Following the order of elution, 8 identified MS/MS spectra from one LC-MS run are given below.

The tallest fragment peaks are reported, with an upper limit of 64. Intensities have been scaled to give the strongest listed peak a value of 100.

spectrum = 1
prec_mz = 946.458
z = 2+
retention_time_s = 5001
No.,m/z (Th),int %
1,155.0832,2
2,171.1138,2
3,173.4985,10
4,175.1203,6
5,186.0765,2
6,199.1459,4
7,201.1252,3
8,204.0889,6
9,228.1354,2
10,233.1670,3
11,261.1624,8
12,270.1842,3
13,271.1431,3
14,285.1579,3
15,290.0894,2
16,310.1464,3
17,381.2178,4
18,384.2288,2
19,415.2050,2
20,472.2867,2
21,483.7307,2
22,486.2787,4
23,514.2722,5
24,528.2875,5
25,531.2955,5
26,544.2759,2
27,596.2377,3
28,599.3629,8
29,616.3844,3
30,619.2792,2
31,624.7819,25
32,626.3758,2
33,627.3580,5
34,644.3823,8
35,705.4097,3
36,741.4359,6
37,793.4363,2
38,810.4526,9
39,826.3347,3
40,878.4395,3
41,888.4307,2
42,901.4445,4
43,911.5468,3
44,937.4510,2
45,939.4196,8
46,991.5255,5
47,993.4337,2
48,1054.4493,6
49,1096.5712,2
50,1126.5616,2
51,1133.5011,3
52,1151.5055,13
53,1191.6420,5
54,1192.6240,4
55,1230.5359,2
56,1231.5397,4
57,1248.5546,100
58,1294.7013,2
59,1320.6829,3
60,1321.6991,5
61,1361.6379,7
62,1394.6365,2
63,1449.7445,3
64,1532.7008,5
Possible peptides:
* LFVGNLPPDITEEEM(+31.99)R: 0.85
Mods: dioxidation on M15; Share of listed intensity explained: 66%
Fragment matches:
175.1203  y1
596.2377  y4
826.3347  y6
939.4196  y7
1054.4493  y8
1151.5055  y9
1248.5546  y10
624.7819  y10++
1361.6379  y11
1532.7008  y13
261.1624  b2
531.2955  b5
644.3823  b6
741.4359  b7
1133.5011  y9-H2O
1230.5359  y10-H2O
1231.5397  y10-NH3
514.2722  b5-NH3
626.3758  b6-H2O
627.3580  b6-NH3
233.1670  a2
616.3844  a6
937.4510  precursor-H2O++
228.1354  internal-NL
271.1431  internal-VGN
285.1579  internal-GNL
384.2288  internal-VGNL

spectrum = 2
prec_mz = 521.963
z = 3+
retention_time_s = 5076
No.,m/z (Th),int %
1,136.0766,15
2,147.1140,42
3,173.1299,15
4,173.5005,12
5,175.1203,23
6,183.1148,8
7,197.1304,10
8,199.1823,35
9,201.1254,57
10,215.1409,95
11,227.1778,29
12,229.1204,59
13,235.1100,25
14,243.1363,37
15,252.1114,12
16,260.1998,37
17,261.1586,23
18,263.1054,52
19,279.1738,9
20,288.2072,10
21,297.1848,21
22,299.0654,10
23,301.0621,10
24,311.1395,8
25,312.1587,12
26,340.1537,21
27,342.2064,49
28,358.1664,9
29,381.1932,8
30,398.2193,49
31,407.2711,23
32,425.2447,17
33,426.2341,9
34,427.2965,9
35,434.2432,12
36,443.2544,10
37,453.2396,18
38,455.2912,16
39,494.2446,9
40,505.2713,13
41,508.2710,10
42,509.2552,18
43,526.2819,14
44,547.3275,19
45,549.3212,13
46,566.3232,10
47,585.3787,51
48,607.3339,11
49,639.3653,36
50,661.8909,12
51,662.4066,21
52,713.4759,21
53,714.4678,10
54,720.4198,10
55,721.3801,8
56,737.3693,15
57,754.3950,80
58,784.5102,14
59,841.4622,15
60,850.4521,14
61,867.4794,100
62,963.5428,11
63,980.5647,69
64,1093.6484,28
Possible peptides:
* LEN(+0.98)LLLLDLQHNK: 0.98
Mods: deamidation on N3; Share of listed intensity explained: 65%; Taxon: Sus scrofa
Fragment matches:
147.1140  y1
261.1586  y2
398.2193  y3
526.2819  y4
639.3653  y5
754.3950  y6
867.4794  y7
434.2432  y7++
980.5647  y8
1093.6484  y9
547.3275  y9++
243.1363  b2
358.1664  b3
381.1932  y3-NH3
508.2710  y4-H2O
509.2552  y4-NH3
737.3693  y6-NH3
850.4521  y7-NH3
963.5428  y8-NH3
340.1537  b3-H2O
453.2396  b4-H2O
566.3232  b5-H2O
215.1409  a2
199.1823  internal-LL-CO
201.1254  internal-N(+0.98)L-CO
227.1778  internal-LL
229.1204  internal-N(+0.98)L
252.1114  internal-HN
342.2064  internal-N(+0.98)LL
455.2912  internal-N(+0.98)LLL
494.2446  internal-DLQH

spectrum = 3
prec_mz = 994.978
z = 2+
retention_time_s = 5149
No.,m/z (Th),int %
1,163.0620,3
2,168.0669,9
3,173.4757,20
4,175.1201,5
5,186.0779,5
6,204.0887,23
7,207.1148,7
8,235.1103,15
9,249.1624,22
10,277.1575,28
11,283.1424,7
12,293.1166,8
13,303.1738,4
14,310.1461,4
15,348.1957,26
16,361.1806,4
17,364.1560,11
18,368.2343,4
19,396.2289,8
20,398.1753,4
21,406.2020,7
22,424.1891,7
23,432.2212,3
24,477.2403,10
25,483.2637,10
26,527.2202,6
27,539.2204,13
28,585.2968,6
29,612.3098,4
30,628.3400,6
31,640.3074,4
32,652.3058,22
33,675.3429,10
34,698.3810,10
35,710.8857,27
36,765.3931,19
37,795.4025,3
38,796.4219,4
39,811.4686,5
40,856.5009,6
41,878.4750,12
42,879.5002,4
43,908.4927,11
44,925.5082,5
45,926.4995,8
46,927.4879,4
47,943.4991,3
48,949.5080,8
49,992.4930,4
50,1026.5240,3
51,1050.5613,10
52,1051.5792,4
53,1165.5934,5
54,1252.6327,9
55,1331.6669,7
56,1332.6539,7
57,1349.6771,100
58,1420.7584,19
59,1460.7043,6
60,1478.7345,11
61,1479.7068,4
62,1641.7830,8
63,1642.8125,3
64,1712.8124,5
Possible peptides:
* LYAYEPSDTALLLDNM(+31.99)K: 0.90
Mods: dioxidation on M16; Share of listed intensity explained: 61%; Taxon: Sus scrofa
Fragment matches:
310.1461  y2
424.1891  y3
539.2204  y4
652.3058  y5
765.3931  y6
878.4750  y7
949.5080  y8
1050.5613  y9
1165.5934  y10
1252.6327  y11
1349.6771  y12
675.3429  y12++
1478.7345  y13
1641.7830  y14
1712.8124  y15
277.1575  b2
348.1957  b3
640.3074  b5
293.1166  y2-NH3
1331.6669  y12-H2O
1332.6539  y12-NH3
1460.7043  y13-H2O
249.1624  a2
612.3098  a5
207.1148  internal-YA-CO
235.1103  internal-YA
364.1560  internal-AYE
398.1753  internal-YAY
527.2202  internal-YAYE
585.2968  internal-PSDTAL

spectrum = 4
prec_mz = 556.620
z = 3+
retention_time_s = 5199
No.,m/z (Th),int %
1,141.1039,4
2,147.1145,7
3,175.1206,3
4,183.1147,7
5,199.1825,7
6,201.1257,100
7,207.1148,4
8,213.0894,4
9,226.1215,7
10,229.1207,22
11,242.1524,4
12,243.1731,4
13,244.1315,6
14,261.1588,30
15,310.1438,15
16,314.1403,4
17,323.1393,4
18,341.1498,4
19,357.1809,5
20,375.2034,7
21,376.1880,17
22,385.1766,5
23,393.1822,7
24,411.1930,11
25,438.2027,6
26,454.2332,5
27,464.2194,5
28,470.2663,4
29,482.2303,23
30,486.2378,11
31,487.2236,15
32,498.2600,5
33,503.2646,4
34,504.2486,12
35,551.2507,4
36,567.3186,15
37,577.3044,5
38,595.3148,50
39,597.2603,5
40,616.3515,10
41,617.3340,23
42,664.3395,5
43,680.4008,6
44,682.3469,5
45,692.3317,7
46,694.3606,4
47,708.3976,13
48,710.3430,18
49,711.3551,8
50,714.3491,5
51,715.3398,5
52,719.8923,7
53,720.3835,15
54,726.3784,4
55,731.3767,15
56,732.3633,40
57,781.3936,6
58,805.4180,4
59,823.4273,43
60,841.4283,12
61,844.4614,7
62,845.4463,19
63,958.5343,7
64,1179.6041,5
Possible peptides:
* DLPPDTALLDLQN(+0.98)NK: 0.95
Mods: deamidation on N13; Share of listed intensity explained: 72%
Fragment matches:
147.1145  y1
261.1588  y2
376.1880  y3
504.2486  y4
617.3340  y5
732.3633  y6
845.4463  y7
958.5343  y8
720.3835  y13++
229.1207  b2
710.3430  b7
823.4273  b8
244.1315  y2-NH3
486.2378  y4-H2O
487.2236  y4-NH3
714.3491  y6-H2O
715.3398  y6-NH3
692.3317  b7-H2O
805.4180  b8-H2O
201.1257  a2
682.3469  a7
213.0894  internal-PD
242.1524  internal-LQ
310.1438  internal-PPD
314.1403  internal-PDT
357.1809  internal-DLQ
385.1766  internal-PDTA
411.1930  internal-PPDT
470.2663  internal-LDLQ
482.2303  internal-PPDTA
498.2600  internal-PDTAL
595.3148  internal-PPDTAL

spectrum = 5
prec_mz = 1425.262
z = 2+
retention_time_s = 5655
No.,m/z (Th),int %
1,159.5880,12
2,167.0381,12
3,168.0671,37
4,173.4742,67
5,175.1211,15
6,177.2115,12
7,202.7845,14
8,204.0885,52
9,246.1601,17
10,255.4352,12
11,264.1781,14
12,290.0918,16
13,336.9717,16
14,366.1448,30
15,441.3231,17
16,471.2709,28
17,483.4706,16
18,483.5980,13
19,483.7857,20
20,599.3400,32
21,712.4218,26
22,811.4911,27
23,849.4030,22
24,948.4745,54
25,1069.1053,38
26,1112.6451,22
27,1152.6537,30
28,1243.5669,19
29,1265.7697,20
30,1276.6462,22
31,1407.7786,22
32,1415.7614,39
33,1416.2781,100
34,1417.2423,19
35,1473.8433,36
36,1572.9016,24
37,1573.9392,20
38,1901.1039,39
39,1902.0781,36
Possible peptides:
* YLNSFSHVGTGIVHAINQVVLGAPAGAR selected as M+1: 0.90
Mods: none; Share of listed intensity explained: 55%
Fragment matches:
175.1211  y1
246.1601  y2
471.2709  y5
599.3400  y7
712.4218  y8
811.4911  y9
1152.6537  y12
1265.7697  y13
1473.8433  y15
1572.9016  y16
1901.1039  y20
1069.1053  y22++
1112.6451  y23++
849.4030  b7
948.4745  b8
1276.6462  b12
1415.7614  precursor-H2O++
1416.2781  precursor-NH3++

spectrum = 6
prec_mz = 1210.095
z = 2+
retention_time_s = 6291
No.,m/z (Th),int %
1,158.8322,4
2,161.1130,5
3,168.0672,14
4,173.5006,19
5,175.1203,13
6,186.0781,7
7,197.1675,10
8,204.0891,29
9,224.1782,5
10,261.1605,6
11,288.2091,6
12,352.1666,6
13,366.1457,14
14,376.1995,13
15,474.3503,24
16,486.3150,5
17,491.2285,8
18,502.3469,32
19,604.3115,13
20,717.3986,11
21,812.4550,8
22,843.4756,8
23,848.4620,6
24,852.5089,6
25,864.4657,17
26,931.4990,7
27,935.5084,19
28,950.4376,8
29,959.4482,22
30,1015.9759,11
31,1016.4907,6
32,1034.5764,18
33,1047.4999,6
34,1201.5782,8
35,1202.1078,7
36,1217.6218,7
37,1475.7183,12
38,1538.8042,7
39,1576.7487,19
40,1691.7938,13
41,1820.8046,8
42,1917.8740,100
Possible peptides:
* KIFLPEDTYM(+31.99)DVAFLLDNSR: 0.85
Mods: dioxidation on M10; Share of listed intensity explained: 66%
Fragment matches:
175.1203  y1
376.1995  y3
491.2285  y4
604.3115  y5
717.3986  y6
864.4657  y7
935.5084  y8
1034.5764  y9
1475.7183  y12
1576.7487  y13
1691.7938  y14
1820.8046  y15
1917.8740  y16
959.4482  y16++
1015.9759  y17++
502.3469  b4
843.4756  b7
950.4376  y16-H2O++
224.1782  b2-H2O
474.3503  a4

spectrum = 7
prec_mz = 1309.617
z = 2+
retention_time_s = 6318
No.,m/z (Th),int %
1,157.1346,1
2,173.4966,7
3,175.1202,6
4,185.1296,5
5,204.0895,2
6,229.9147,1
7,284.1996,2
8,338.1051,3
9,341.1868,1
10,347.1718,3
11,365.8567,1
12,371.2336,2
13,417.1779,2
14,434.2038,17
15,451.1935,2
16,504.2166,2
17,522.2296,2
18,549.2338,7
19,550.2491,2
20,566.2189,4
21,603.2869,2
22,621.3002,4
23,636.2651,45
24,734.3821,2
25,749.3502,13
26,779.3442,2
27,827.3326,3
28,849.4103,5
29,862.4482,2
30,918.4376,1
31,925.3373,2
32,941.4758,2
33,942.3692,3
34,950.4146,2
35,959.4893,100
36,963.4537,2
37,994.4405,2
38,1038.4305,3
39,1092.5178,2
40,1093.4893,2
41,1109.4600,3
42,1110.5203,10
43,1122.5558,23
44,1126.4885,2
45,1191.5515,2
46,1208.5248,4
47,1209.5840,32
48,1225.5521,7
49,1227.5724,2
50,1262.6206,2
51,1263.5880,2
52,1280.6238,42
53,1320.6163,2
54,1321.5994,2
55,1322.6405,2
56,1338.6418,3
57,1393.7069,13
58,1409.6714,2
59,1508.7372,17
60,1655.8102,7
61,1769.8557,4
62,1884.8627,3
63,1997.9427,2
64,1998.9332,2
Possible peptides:
* ALVSSM(+31.99)LDNFDIASYPLISDSGDR: 0.90
Mods: dioxidation on M6; Share of listed intensity explained: 89%
Fragment matches:
175.1202  y1
347.1718  y3
434.2038  y4
549.2338  y5
636.2651  y6
749.3502  y7
959.4893  y9
1122.5558  y10
1209.5840  y11
1280.6238  y12
1393.7069  y13
1508.7372  y14
1655.8102  y15
1769.8557  y16
1884.8627  y17
1997.9427  y18
185.1296  b2
284.1996  b3
371.2336  b4
621.3002  b6
734.3821  b7
849.4103  b8
963.4537  b9
1110.5203  b10
1225.5521  b11
1338.6418  b12
1409.6714  b13
417.1779  y4-NH3
941.4758  y9-H2O
1262.6206  y12-H2O
1263.5880  y12-NH3
603.2869  b6-H2O
1092.5178  b10-H2O
1093.4893  b10-NH3
1208.5248  b11-NH3
1320.6163  b12-H2O
1321.5994  b12-NH3
157.1346  a2
338.1051  internal-SSM(+31.99)
451.1935  internal-SSM(+31.99)L
1998.9332  y18 iso1

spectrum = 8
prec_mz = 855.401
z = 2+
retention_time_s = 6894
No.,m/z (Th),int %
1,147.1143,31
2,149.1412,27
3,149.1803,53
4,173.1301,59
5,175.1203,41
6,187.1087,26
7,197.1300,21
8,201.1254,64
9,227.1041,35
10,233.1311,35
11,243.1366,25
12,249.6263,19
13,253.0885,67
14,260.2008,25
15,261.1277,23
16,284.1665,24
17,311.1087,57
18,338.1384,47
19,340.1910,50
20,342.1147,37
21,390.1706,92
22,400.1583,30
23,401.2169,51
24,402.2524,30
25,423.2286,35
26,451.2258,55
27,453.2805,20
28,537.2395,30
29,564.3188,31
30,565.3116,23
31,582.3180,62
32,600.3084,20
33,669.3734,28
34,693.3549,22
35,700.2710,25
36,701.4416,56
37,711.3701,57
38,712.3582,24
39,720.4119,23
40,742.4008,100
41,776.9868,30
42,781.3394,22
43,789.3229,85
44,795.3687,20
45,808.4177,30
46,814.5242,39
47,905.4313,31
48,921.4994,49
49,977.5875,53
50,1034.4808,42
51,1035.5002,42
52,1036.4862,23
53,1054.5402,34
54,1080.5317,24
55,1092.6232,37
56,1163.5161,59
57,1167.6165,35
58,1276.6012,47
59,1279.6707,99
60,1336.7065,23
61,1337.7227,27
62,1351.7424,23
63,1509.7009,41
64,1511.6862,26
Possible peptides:
* EPELLEPIPYEFM(+31.99)A: 0.85
Mods: dioxidation on M13; Share of listed intensity explained: 31%
Fragment matches:
253.0885  y2
400.1583  y3
789.3229  y6
227.1041  b2
582.3180  b5
711.3701  b6
808.4177  b7
921.4994  b8
338.1384  b3-H2O
451.2258  b4-H2O
564.3188  b5-H2O
693.3549  b6-H2O
340.1910  internal-PEL
390.1706  internal-PYE
537.2395  internal-PYEF
600.3084  internal-PIPYE
700.2710  internal-PYEFM(+31.99)

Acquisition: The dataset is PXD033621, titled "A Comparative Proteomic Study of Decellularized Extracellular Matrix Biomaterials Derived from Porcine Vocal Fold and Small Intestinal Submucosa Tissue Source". Origin (species): Sus scrofa. Sample details: material: small intestinal submucosa; treatment: decellularized (commercial). Enzyme: trypsin. The spectra were recorded on Orbitrap Fusion.